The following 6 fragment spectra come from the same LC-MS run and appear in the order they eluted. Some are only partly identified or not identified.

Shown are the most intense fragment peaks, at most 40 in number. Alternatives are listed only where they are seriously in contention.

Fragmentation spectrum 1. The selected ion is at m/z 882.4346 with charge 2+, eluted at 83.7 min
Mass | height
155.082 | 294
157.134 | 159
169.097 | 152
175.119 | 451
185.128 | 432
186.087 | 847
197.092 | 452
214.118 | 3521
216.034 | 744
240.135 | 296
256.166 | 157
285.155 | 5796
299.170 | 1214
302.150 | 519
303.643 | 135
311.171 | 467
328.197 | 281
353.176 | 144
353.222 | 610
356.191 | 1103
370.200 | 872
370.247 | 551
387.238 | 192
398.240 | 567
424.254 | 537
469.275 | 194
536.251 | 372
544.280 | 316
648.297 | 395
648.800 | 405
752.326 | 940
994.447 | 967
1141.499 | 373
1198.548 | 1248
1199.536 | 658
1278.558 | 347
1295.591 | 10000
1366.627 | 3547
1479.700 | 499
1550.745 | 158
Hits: not identified

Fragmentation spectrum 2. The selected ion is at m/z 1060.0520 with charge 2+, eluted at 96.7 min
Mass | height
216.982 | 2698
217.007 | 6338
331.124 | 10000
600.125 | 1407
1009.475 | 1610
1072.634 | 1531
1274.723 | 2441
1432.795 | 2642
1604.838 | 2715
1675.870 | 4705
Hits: {"TNDIAGDGTTTATVLTQ(+0.98)AIVR": "75%"}
Ion assignments: 331.12: b3; 1072.63: y10; 1274.72: y12; 1432.80: y14; 1604.84: y16; 1675.87: y17

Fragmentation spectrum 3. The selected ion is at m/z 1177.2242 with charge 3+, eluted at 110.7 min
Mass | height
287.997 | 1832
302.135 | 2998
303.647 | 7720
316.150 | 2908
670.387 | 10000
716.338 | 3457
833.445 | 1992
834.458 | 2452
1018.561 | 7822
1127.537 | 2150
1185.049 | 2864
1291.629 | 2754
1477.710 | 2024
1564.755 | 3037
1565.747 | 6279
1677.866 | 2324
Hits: {"SEVSDVFNAVIDGTDATMLSGESAN(+0.98)GKYPVEAVR": "85%"}
Precursor error: -1.7 ppm
Intensity explained: 61%
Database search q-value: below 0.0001
Source protein: Pyruvate kinase (pyk, A0AAX1K3G1)
Order not fixed by the main ion series: S1-V3, S4-I11, G13-M18, G21-N25, G26-K27, P29-R34
Ion assignments: 302.14: VSD internal; 316.15: b3; 670.39: y6; 833.45: y7; 1018.56: y9; 1127.54: y22^2; 1185.05: y23^2; 1477.71: y14; 1564.76: y15; 1677.87: y16

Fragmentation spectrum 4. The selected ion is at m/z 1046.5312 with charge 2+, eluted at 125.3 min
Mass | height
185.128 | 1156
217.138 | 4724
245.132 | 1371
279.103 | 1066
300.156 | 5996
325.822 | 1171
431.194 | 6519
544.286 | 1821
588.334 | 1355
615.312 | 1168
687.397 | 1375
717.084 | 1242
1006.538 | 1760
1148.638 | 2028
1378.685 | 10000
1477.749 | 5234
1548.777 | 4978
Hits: {"MLADLAVN(+0.98)DAAAFTVLADAAK": "85%"}
Precursor error: -3.8 ppm
Intensity explained: 93%
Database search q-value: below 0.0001
Source protein: Large ribosomal subunit protein bL20 (rplT, Q8DV20)
Order not fixed by the main ion series: M1-L2, A3-D4, N8-D9, A12-T14, L16-K21
Ion assignments: 185.13: LA internal; 217.14: a2; 245.13: b2; 300.16: LAD internal; 431.19: b4; 544.29: b5; 588.33: y6; 615.31: b6; 687.40: y7; 1006.54: y10; 1148.64: y12; 1378.69: y14; 1477.75: y15; 1548.78: y16

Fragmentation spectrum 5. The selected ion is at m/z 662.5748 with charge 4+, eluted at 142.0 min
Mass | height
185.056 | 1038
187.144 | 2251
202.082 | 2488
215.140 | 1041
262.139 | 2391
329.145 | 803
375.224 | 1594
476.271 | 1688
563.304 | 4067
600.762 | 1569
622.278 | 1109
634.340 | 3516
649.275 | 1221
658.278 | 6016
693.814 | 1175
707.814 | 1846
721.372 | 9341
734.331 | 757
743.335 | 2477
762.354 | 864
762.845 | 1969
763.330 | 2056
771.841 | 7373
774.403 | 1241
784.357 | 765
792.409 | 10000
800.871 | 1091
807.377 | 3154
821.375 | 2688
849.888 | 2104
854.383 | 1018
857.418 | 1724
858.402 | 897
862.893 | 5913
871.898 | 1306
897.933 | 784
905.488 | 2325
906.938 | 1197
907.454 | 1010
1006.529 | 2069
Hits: {"SNTGIYAQVIDDVAGVTLASASTLDK and a calcium ion in place of two protons (+37.947 Da), position not fixed by the fragments": "90%"}
Source protein: Large ribosomal subunit protein uL18 (rplR, Q8DS29)
Ion assignments: 185.06: b2-17; 187.14: TL-28 internal; 202.08: b2; 215.14: TL internal; 262.14: y2; 375.22: y3; 476.27: y4; 563.30: y5; 634.34: y6; 721.37: y7; 774.40: y8-18; 792.41: y8; 800.87: y16^2; 857.42: y17^2; 897.93: y18-18^2; 905.49: y9; 906.94: y18^2

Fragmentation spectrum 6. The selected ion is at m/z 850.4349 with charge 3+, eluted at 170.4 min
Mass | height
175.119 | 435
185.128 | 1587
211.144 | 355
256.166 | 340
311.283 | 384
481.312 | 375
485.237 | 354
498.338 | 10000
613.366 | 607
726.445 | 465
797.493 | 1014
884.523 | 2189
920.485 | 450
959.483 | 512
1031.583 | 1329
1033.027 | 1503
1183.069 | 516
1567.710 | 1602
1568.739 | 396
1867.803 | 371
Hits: {"ALANDPEILLMDEAFSALDPLIR plus a sodium ion in place of a proton (+21.982 Da), site not determined": "90%"}
Source protein: Quaternary amine transport ATP-binding protein (IGS65_002935, A0AAX1K3U8)
Ion assignments: 175.12: y1; 185.13: b2; 211.14: PL internal; 256.17: b3; 481.31: y4-17; 485.24: b5; 498.34: y4; 613.37: y5; 726.45: y6; 797.49: y7; 884.52: y8; 959.48: b9; 1031.58: y9; 1033.03: y18^2; 1183.07: y21^2

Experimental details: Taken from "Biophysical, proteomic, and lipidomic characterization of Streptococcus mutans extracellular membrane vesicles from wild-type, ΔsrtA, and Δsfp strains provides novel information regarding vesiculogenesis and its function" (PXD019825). The sample was prepared from Streptococcus mutans serotype C. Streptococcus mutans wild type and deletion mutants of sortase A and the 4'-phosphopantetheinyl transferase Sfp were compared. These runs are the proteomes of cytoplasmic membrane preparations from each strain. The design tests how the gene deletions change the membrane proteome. Recorded for this sample: material: cytoplasmic membrane; medium: Terleckyj defined medium; genotype: sfp deletion. Cleaved with trypsin. Spectrometer: Q Exactive HF.